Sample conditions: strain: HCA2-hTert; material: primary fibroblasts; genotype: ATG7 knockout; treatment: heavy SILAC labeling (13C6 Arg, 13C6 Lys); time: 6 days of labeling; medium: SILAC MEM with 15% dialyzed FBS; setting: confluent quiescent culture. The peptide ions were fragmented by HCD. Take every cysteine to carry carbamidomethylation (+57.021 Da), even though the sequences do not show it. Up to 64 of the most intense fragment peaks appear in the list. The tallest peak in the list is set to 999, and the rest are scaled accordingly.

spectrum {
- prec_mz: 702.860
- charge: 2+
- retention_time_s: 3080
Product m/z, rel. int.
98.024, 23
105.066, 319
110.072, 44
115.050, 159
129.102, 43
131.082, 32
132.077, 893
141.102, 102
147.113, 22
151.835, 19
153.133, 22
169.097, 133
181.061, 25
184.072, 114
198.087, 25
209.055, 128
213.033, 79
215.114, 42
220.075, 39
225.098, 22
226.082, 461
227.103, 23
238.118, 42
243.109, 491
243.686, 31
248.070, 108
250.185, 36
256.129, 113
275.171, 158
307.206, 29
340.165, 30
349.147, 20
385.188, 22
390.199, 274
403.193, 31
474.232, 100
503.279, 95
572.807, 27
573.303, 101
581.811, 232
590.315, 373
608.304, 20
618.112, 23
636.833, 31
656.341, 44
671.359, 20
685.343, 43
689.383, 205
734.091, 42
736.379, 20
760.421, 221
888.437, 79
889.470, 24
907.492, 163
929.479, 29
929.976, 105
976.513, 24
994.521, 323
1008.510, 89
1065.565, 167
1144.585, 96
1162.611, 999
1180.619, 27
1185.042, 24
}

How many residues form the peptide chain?
14 amino acid residues.

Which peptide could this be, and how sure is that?
NQPASFAVSLN[Deamidated]GAK [very strong, 99%]

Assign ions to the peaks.
147.11 [y1] | 275.17 [y3] | 390.20 [y4] | 503.28 [y5] | 590.32 [y6] | 689.38 [y7] | 760.42 [y8] | 907.49 [y9] | 994.52 [y10] | 1065.57 [y11] | 1162.61 [y12] | 581.81 [y12^2] | 243.11 [b2] | 340.17 [b3] | 129.10 [y1-18] | 976.51 [y10-18] | 572.81 [y12-18^2] | 636.83 [y13-18^2] | 225.10 [b2-18] | 226.08 [b2-17] | 215.11 [a2] | 141.10 [int PA-28] | 169.10 [int PA] | 238.12 [int PAS-18] | 256.13 [int PAS] | 474.23 [int PASFA] | 573.30 [int PASFAV]